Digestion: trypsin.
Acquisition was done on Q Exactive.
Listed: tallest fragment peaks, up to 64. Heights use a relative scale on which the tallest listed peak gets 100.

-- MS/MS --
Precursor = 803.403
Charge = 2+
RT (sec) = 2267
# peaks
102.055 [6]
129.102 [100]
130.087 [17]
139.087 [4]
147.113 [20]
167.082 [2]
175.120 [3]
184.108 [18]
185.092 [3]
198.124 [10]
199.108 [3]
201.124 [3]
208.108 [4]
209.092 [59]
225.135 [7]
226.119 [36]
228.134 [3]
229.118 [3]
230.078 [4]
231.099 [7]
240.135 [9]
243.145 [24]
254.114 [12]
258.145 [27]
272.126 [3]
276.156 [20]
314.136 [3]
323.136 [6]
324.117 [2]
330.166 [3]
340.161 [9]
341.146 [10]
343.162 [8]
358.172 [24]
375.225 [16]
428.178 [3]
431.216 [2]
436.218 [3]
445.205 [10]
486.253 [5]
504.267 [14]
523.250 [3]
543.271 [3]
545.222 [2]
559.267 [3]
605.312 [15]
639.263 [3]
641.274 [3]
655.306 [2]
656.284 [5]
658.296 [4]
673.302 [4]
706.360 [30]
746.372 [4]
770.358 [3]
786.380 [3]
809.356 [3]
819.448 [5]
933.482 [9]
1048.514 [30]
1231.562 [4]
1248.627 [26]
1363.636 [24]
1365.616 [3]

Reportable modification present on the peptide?
No.

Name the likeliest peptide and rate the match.
1. NKDSIDNLTTEVEK (prob. 99%)

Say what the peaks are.
- 102.055: imm. E
- 129.102: y1-H2O
- 130.087: y1-NH3
- 147.113: y1
- 201.124: internal SI
- 225.135: b2-H2O
- 226.119: b2-NH3
- 228.134: internal NL
- 229.118: internal ID
- 230.078: internal DN
- 231.099: internal TE
- 243.145: b2
- 258.145: y2-H2O
- 276.156: y2
- 330.166: internal TEV
- 340.161: b3-H2O
- 341.146: b3-NH3
- 343.162: internal IDN
- 358.172: b3
- 375.225: y3
- 428.178: b4-NH3
- 431.216: internal TTEV
- 445.205: b4
- 486.253: y4-H2O
- 504.267: y4
- 605.312: y5
- 655.306: b6-H2O
- 656.284: b6-NH3
- 673.302: b6
- 706.360: y6
- 746.372: y13²⁺
- 819.448: y7
- 933.482: y8
- 1048.514: y9
- 1231.562: b11
- 1248.627: y11
- 1363.636: y12